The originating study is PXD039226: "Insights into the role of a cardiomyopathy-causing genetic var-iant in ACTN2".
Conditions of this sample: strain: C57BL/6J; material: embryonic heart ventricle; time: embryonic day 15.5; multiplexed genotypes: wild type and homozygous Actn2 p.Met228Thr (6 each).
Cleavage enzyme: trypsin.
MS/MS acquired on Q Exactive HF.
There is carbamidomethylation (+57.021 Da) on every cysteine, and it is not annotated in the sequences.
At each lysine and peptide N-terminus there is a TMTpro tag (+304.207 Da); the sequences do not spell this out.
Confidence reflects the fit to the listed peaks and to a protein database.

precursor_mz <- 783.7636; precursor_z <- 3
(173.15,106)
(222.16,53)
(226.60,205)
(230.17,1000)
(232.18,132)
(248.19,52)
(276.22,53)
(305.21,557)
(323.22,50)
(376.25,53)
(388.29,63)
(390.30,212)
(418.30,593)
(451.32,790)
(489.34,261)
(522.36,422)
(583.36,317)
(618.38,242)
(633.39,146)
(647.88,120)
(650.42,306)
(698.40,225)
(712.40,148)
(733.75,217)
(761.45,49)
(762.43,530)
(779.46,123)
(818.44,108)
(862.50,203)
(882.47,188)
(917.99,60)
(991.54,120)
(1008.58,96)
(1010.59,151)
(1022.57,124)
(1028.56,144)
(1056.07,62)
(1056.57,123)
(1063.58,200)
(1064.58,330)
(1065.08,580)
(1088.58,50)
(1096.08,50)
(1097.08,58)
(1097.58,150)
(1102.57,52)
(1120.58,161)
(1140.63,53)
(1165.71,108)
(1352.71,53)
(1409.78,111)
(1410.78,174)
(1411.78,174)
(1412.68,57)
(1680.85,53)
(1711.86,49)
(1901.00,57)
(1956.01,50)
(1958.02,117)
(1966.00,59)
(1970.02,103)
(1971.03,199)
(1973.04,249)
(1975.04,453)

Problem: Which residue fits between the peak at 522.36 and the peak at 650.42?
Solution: The gap equals 128.06 and corresponds to glutamine (Q), which has a residue mass of 128.06.

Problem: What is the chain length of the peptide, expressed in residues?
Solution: Length: 12 residues.

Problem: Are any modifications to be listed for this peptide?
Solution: Yes, modified as follows: oxidation on M8.

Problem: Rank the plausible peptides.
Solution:
- LAEKDEEM[Oxidation]EQAK, very strong, 99%

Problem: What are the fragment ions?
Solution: 305.21 tag ion; 390.30 a1; 418.30 b1; 451.32 y1; 489.34 b2; 522.36 y2; 583.36 b5++; 618.38 b3; 633.39 y3-NH3; 647.88 b6++; 650.42 y3; 712.40 b7++; 761.45 y4-H2O; 762.43 y4-NH3; 779.46 y4; 862.50 y5-CH4SO; 991.54 y6-CH4SO; 1120.58 y7-CH4SO; 1165.71 b5

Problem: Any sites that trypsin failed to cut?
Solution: 1, after K4.

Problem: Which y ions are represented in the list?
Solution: y1, y2, y3 and y4.

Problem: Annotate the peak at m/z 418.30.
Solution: mz=418.30; ion=b1; description=the first residue (L), charge 1+

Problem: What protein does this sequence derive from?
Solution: Myosin-6 (Myh6, Q02566), residues 1578 to 1589; the same sequence is also encoded elsewhere (other genes: 1).